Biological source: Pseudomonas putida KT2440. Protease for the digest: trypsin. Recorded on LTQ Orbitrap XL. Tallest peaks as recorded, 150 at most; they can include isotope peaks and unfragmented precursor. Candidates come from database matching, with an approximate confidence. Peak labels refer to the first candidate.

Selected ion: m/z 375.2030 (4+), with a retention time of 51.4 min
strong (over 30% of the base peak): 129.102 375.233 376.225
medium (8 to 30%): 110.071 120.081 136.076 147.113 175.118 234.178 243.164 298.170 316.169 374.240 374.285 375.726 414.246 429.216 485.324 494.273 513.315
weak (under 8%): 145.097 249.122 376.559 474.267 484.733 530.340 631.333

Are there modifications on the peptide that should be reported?
No, none.

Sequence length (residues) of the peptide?
13 amino acid residues.

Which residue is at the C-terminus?
Arginine (R).

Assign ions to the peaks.
175.12: y1
494.27: y4
631.33: y5
316.17: y5++
429.22: y7++
414.25: b4
513.32: b5
484.73: y8-NH3++
249.12: internal TF
110.07: imm. H
120.08: imm. F

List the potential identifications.
LRGSVQPEHTFAR (confident)